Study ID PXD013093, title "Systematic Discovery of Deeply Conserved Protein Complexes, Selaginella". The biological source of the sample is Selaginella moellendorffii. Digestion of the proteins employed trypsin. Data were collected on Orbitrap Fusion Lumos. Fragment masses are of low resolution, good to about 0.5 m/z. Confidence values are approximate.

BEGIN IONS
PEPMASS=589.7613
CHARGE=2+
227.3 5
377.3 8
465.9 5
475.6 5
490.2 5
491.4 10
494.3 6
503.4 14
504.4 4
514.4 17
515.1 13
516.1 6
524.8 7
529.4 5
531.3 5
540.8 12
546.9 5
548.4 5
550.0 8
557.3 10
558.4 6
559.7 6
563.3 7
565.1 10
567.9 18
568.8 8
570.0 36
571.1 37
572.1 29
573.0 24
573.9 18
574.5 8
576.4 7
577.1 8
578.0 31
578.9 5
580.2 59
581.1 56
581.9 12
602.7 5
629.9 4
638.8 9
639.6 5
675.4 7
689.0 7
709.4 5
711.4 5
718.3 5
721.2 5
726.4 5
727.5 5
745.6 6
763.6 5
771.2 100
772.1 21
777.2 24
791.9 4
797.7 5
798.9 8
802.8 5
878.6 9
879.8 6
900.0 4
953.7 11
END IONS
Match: NDASDDAIAMR [more likely than not]
Neutral mass: 1177.508 Da
What each peak is: 377.3 -> y3+ | 490.2 -> y4+ | 878.6 -> y8+